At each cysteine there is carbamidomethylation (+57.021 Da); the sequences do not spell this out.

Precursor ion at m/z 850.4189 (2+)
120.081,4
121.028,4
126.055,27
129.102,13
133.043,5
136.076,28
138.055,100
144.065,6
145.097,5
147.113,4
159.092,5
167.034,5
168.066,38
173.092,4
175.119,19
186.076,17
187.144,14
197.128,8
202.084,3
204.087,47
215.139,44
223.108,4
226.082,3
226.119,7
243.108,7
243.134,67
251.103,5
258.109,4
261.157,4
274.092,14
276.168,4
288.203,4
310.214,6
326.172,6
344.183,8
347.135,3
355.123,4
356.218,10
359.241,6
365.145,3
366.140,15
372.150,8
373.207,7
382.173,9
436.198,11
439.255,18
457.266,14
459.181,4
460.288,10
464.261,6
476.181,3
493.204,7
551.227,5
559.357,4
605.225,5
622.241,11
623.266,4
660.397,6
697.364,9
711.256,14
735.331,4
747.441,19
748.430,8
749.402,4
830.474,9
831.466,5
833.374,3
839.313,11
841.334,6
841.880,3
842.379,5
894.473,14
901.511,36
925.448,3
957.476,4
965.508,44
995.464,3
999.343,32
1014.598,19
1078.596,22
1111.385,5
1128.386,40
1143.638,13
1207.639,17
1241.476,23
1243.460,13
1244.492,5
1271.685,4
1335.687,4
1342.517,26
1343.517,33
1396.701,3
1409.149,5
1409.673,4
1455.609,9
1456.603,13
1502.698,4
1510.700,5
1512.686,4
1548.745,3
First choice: YSNQEIAM[Oxidation]STVTALR
Match confidence: 99%
Modified residues: oxidation on M8 | Calculated monoisotopic mass: 1698.8247 Da | Precursor mass error: -0.8 ppm | Intensity explained: 26% | Cleavages seen: 13 of 14 | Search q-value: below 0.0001 | Observed mass: 1698.823 Da
Peak identities:
136.08 → Y immonium
175.12 → y1
223.11 → a2
251.10 → b2
288.20 → y2
347.14 → b3-H2O
359.24 → y3
365.15 → b3
460.29 → y4
476.18 → b4-NH3
493.20 → b4
559.36 → y5
605.23 → b5-NH3
622.24 → b5
660.40 → y6
735.33 → b6
747.44 → y7
830.47 → y8-CH4SO
894.47 → y8
901.51 → y9-CH4SO
965.51 → y9
1014.60 → y10-CH4SO
1078.60 → y10
1143.64 → y11-CH4SO
1207.64 → y11
1335.69 → y12
Another precursor seems to contribute: LEITLECQCDCTR (2+, m/z 849.37): b2 243.13, y2 276.17, b3 356.22, y3 436.20, b4 457.27, y4 551.23, y5 711.26, y6 839.31, y7 999.34, y8 1128.39, y9 1241.48, y10 1342.52, y11 1455.61

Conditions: The sample is from Dicentrarchus labrax. Sample conditions: material: blood serum. The digest was prepared with trypsin. Instrument for these spectra: Orbitrap Exploris 480.